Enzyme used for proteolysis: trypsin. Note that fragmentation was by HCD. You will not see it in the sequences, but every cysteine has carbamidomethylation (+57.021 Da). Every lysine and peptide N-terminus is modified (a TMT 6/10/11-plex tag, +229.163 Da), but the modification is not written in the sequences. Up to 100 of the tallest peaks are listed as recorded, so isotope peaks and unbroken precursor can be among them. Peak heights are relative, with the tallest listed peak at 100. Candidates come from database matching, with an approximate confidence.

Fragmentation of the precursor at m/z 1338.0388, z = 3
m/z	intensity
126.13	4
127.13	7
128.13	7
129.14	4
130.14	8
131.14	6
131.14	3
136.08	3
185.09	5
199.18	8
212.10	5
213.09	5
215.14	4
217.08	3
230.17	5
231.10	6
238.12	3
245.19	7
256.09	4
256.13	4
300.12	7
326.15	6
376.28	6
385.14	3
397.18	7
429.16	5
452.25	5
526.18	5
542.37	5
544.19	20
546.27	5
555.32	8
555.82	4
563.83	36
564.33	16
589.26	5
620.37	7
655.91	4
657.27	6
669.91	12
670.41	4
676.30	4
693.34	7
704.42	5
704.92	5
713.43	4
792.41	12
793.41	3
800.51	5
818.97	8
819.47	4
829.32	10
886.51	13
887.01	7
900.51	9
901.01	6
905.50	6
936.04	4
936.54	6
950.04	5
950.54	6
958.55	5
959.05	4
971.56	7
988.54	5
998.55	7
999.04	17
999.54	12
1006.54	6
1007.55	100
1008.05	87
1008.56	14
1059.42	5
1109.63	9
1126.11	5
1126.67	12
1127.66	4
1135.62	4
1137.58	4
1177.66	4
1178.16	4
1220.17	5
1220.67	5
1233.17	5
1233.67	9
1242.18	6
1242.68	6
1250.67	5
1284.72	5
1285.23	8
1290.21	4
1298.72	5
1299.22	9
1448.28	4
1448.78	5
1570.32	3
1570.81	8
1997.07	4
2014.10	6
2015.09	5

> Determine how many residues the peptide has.
35 residues.

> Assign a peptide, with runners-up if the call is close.
RRELAGVDLVSPNYVDPASITLPSDEDLGDTEIII
Assignment confidence: 99%

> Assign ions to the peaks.
1007.55 [b16++]; 1008.05 [b16++ isotope]; 563.83 [b8++]; 544.19 [int(PSDED)]; 999.04 [b16-NH3++]; 564.33 [b8++ isotope]; 1008.56 [b16++ 2nd isotope]; 999.54 [b16-NH3++ isotope]; 669.91 [b10++]; 1109.63 [b8-NH3]; 1299.22 [b22++ isotope]; 1233.67 [b21-H2O++ isotope]; 900.51 [b14++]; 555.32 [b8-NH3++]; 818.97 [b13++]; 130.14 [reporter]; 1570.81 [b27++ isotope]; 127.13 [reporter]; 245.19 [y2]; 300.12 [int(PSD)]; 620.37 [b9++]; 128.13 [reporter]; 998.55 [b16-H2O++]; 131.14 [reporter]; 2014.10 [b16]; 657.27 [int(PSDEDL)]; 1242.68 [b21++ isotope]; 1242.18 [b21++]; 901.01 [b14++ isotope]; 231.10 [int(TE)]; 950.54 [b15++ isotope]; 950.04 [b15++]; 1126.11 [b19-H2O++]; 212.10 [int(PN)]; 1298.72 [b22++]; 1233.17 [b21-H2O++]; 704.42 [b11-H2O++]; 230.17 [whole tag]; 2015.09 [b16 isotope]; 429.16 [int(PSDE)]; 589.26 [int(PNYVD)]; 704.92 [b11-H2O++ isotope]; 1448.78 [b25++ isotope]; 213.09 [int(DP)]; 185.09 [int(SP)]; 542.37 [b2]; 670.41 [b10++ isotope]; 1448.28 [b25++]; 215.14 [int(IT)]; 1997.07 [b16-NH3]; 819.47 [b13++ isotope]; 555.82 [b8-NH3++ isotope]; 713.43 [b11++]; 1290.21 [b22-NH3++]; 126.13 [reporter]; 129.14 [reporter]; 256.13 [int(PAS)]; 238.12 [int(PAS-H2O)]; 131.14 [reporter]; 1570.32 [b27++]; 136.08 [Imm-Y]; 217.08 [int(DT)]

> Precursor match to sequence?
The theoretical value, m/z 1338.0370, yields a relative error of +1.4 ppm.